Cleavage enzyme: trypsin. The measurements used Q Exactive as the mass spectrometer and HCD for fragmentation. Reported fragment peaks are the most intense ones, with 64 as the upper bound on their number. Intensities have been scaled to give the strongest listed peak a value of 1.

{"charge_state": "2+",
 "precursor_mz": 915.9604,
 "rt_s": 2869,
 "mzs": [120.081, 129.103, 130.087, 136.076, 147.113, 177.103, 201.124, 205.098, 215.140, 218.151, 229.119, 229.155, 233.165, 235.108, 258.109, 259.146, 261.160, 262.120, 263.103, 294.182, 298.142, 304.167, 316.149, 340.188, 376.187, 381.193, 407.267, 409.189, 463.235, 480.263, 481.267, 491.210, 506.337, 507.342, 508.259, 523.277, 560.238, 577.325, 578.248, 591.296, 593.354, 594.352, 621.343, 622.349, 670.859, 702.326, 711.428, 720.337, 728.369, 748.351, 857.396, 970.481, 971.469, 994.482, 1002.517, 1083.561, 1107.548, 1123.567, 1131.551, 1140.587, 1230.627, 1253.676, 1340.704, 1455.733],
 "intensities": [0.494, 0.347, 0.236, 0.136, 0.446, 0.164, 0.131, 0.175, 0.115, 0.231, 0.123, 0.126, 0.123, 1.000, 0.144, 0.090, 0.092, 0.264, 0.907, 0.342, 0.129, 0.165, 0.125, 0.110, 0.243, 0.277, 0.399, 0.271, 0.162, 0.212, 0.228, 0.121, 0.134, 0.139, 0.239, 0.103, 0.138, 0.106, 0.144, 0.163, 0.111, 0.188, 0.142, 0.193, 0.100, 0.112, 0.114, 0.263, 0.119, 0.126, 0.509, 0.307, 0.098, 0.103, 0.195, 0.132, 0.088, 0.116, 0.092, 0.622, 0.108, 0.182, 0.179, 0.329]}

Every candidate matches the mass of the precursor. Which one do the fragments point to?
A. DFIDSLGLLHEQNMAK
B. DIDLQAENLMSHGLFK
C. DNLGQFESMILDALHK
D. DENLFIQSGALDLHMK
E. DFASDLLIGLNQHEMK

A: DFIDSLGLLHEQNMAK.

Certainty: 0.99
Identified fragments:
y(1)	147.113
y(2)	218.151
y(4)	463.235
y(5)	591.296
y(6)	720.337
y(7)	857.396
y(8)	970.481
y(9)	1083.561
y(10)	1140.587
y(11)	1253.676
y(12)	1340.704
y(12)^2	670.859
y(13)	1455.733
y(13)^2	728.369
b(2)	263.103
b(3)	376.187
b(4)	491.210
b(5)	578.248
b(7)	748.351
y(1)-H2O	129.103
y(1)-NH3	130.087
y(2)-NH3	201.124
y(6)-H2O	702.326
y(10)-NH3	1123.567
b(5)-H2O	560.238
a(2)	235.108
internal ID	229.119
internal FI-CO	233.165
internal EQ	258.109
internal FI	261.160
internal IDS-H2O	298.142
internal IDS	316.149
imm. F	120.081